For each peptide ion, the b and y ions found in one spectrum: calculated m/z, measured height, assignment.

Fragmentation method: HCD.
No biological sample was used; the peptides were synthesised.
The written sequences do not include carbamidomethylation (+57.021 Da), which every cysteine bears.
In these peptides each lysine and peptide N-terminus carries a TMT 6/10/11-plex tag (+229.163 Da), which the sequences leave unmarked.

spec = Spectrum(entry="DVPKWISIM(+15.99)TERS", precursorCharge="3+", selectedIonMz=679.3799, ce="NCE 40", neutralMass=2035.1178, MZ=[846.47, 823.47, 796.94, 772.95, 699.43, 642.89, 599.37, 542.83, 541.32, 492.24, 449.79, 444.27, 391.19, 345.20, 262.15, 106.05], height=[3, 3, 3, 3, 16, 54, 45, 50, 3, 9, 41, 51, 22, 100, 27, 1], ann=["y12++", "b10++", "y11++", "b9++", "b8++", "b7++", "b6++", "b5++", "b3", "y4", "b4++", "b2", "y3", "b1", "y2", "y1"])

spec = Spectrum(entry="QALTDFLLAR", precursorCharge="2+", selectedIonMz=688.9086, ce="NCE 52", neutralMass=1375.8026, MZ=[905.49, 758.42, 734.42, 643.40, 619.39, 542.35, 472.32, 429.27, 359.24, 358.23, 246.16, 175.12], height=[6, 89, 2, 12, 28, 34, 6, 81, 16, 98, 17, 100], ann=["b6", "b5", "y6", "b4", "y5", "b3", "y4", "b2", "y3", "b1", "y2", "y1"])

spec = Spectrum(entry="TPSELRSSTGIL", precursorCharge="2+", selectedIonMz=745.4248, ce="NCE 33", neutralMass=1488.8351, MZ=[1159.63, 846.50, 757.43, 733.42, 679.88, 644.35, 623.34, 544.30, 457.27, 331.22], height=[73, 27, 9, 5, 41, 32, 14, 5, 14, 100], ann=["y11", "y8", "b5", "y7", "b11++", "b4", "b10++", "b8++", "b6++", "b1"])

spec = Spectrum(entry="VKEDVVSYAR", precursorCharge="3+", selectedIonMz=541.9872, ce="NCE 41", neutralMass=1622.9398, MZ=[1215.73, 1029.63, 938.46, 930.57, 809.42, 694.39, 689.90, 648.36, 608.37, 595.32, 564.86, 515.32, 496.25, 465.79, 409.22, 408.27, 343.75, 329.24, 246.16, 175.12], height=[1, 2, 7, 4, 10, 38, 2, 10, 21, 10, 24, 31, 10, 100, 5, 6, 3, 9, 5, 43], ann=["b7", "b5", "y8", "b4", "y7", "y6", "b8++", "y9++", "b7++", "y5", "b6++", "b5++", "y4", "b4++", "y3", "b3++", "b2++", "b1", "y2", "y1"])

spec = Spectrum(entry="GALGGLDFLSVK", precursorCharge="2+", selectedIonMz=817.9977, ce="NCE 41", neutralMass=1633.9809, MZ=[1348.80, 1277.77, 1259.72, 1164.68, 1160.65, 1107.66, 1073.62, 1050.64, 960.54, 937.56, 822.53, 813.47, 698.44, 675.46, 585.36, 562.38, 528.33, 475.34, 471.31, 376.28, 358.23, 287.19], height=[2, 6, 4, 9, 12, 5, 19, 2, 30, 8, 26, 100, 13, 15, 31, 38, 19, 18, 30, 59, 57, 26], ann=["y11", "y10", "b11", "y9", "b10", "y8", "b9", "y7", "b8", "y6", "y5", "b7", "b6", "y4", "b5", "y3", "b4", "y2", "b3", "y1", "b2", "b1"])

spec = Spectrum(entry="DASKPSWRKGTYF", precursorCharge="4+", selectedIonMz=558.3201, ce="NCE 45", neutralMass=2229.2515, MZ=[1370.74, 844.48, 693.90, 685.87, 637.35, 629.36, 615.85, 605.68, 593.83, 576.67, 522.81, 503.27, 479.29, 430.77, 416.23, 345.20, 329.15, 166.09], height=[5, 11, 5, 15, 7, 17, 9, 3, 3, 8, 36, 27, 4, 100, 32, 93, 13, 22], ann=["y9", "y5", "b8++", "y9++", "y8++", "y12+++", "b7++", "y11+++", "y7++", "y10+++", "b6++", "b3", "b5++", "b4++", "b2", "b1", "y2", "y1"])

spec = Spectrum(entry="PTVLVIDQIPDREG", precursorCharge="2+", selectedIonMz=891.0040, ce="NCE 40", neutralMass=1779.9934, MZ=[1454.78, 1353.74, 1254.67, 1141.58, 1095.66, 1042.52, 967.60, 929.43, 852.58, 814.41, 739.49, 686.35, 640.42, 573.26, 527.34, 428.27, 361.18, 327.22, 205.08], height=[5, 6, 14, 11, 10, 7, 31, 9, 14, 89, 51, 10, 73, 38, 56, 48, 100, 2, 2], ann=["y13", "y12", "y11", "y10", "b8", "y9", "b7", "y8", "b6", "y7", "b5", "y6", "b4", "y5", "b3", "b2", "y3", "b1", "y2"])

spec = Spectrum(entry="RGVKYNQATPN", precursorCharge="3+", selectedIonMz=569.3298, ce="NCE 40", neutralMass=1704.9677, MZ=[738.94, 688.41, 652.90, 588.87, 531.84, 386.27, 331.16, 230.11, 133.06], height=[8, 35, 77, 34, 3, 4, 6, 100, 11], ann=["b9++", "b8++", "b7++", "b6++", "b5++", "b1", "y3", "y2", "y1"])

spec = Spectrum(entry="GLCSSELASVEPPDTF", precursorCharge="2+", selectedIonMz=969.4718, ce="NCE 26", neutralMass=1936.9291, MZ=[1362.68, 1233.63, 1134.57, 1047.53, 976.50, 863.41, 705.31, 576.27, 479.21, 267.13], height=[44, 10, 4, 8, 4, 4, 5, 100, 6, 1], ann=["b11", "b10", "b9", "b8", "b7", "b6", "y6", "y5", "y4", "y2"])

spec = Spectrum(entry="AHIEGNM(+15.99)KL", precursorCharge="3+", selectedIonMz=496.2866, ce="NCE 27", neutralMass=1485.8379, MZ=[936.50, 807.46, 750.44, 737.41, 680.39, 636.40, 551.35, 499.75, 489.36, 468.75, 438.27, 426.23, 404.23, 375.72, 369.21, 340.70, 318.70, 301.21, 276.18], height=[9, 30, 8, 19, 26, 23, 36, 46, 48, 13, 97, 41, 9, 11, 25, 100, 21, 8, 25], ann=["y6", "y5", "y4", "b5", "b4", "y3", "b3", "b7++", "y2", "y6++", "b2", "b6++", "y5++", "y4++", "b5++", "b4++", "y3++", "b1", "b3++"])

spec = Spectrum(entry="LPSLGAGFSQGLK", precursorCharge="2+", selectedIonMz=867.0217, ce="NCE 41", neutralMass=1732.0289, MZ=[1390.79, 1293.74, 1244.68, 1206.70, 1187.66, 1093.62, 1059.60, 1036.60, 972.57, 965.56, 908.54, 825.50, 768.48, 761.47, 697.44, 695.90, 674.44, 640.42, 546.38, 527.34, 489.36, 440.31, 376.28, 343.25], height=[16, 4, 2, 4, 2, 14, 3, 7, 4, 16, 8, 8, 6, 26, 9, 1, 14, 8, 41, 19, 15, 6, 63, 100], ann=["y12", "y11", "b11", "y10", "b10", "y9", "b9", "y8", "b8", "y7", "y6", "b7", "b6", "y5", "b5", "y12++", "y4", "b4", "y3", "b3", "y2", "b2", "y1", "b1"])

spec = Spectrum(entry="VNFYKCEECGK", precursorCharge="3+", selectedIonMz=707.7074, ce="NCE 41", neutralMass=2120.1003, MZ=[1368.70, 1011.44, 896.94, 851.41, 844.91, 839.92, 766.39, 764.90, 753.41, 722.37, 700.38, 684.85, 635.85, 593.33, 590.35, 555.84, 443.28, 433.30, 376.28, 329.24], height=[8, 89, 39, 45, 10, 17, 31, 23, 55, 71, 24, 22, 11, 74, 79, 17, 96, 62, 43, 100], ann=["y7", "y6", "y10++", "y5", "b9++", "y9++", "y8++", "b8++", "b4", "y4", "b7++", "y7++", "b6++", "y3", "b3", "b5++", "b2", "y2", "y1", "b1"])

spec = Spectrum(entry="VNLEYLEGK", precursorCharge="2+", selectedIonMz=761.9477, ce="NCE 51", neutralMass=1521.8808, MZ=[848.47, 685.41, 675.42, 562.34, 556.37, 443.28, 433.30, 376.28, 329.24], height=[2, 24, 3, 6, 23, 100, 17, 8, 72], ann=["b5", "b4", "y4", "y3", "b3", "b2", "y2", "y1", "b1"])